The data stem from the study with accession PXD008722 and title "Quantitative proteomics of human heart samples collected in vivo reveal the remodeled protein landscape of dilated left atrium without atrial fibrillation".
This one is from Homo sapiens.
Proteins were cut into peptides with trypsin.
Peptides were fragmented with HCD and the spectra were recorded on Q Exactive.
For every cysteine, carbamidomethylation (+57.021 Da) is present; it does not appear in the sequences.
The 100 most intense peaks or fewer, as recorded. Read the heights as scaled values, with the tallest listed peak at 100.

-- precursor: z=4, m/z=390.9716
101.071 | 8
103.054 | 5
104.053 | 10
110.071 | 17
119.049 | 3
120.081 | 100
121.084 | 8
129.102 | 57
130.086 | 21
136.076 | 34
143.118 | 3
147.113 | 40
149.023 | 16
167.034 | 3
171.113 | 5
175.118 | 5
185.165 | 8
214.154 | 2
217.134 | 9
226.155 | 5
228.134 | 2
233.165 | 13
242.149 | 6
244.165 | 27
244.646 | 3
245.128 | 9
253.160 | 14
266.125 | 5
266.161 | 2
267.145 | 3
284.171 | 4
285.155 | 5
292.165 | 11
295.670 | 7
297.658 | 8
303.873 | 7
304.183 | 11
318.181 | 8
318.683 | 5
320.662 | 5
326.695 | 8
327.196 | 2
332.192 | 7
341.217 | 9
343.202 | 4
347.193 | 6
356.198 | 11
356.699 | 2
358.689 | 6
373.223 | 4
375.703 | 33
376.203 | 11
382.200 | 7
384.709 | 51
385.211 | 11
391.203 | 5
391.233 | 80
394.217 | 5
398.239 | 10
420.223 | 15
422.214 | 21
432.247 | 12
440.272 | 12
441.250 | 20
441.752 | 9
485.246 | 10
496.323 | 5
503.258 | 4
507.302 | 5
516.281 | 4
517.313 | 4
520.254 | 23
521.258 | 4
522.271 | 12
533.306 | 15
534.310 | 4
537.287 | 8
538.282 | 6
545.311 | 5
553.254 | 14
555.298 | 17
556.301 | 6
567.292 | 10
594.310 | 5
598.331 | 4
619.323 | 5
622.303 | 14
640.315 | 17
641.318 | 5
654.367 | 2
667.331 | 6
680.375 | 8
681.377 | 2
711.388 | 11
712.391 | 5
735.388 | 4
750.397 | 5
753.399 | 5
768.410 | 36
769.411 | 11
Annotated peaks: y1 = 147.113, y2 = 284.171, y3 = 440.272, y4 = 555.298, y5 = 654.367, y6 = 711.388, y6++ = 356.198, y7 = 768.410, y7++ = 384.709, y8++ = 441.250, y11++++ = 318.181, b2 = 292.165, b3 = 420.223, b4 = 533.306, b5 = 680.375, y1-H2O = 129.102, y1-NH3 = 130.086, y2-H2O = 266.161, y2-NH3 = 267.145, y4-H2O = 537.287, y6-H2O++ = 347.193, y7-H2O = 750.397, y7-H2O++ = 375.703, y8-H2O++ = 432.247, b4-NH3 = 516.281, internal LG-CO = 143.118, internal LG = 171.113, internal QL-CO = 214.154, internal LGG = 228.134, internal QL = 242.149, internal KQLF = 517.313, imm(Q) = 101.071, imm(H) = 110.071, imm(F) = 120.081, imm(Y) = 136.076, imm(F) iso1 = 121.084, y6++ iso1 = 356.699, y7-H2O++ iso1 = 376.203, y7++ iso1 = 385.211, y8++ iso1 = 441.752, b4 iso1 = 534.310, y4 iso1 = 556.301, b5 iso1 = 681.377, y6 iso1 = 712.391, y7 iso1 = 769.411
Best match: YKQLFLGGVDRHK
Posterior probability: 99%
Chemical formula: C72H113N21O18
Mass error: +0.0 ppm
Backbone bonds with an ion: 11 of 12
Protein's organism: Homo sapiens
Measured neutral mass: 1559.857 Da
Order not fixed by the main ion series: Y1-K2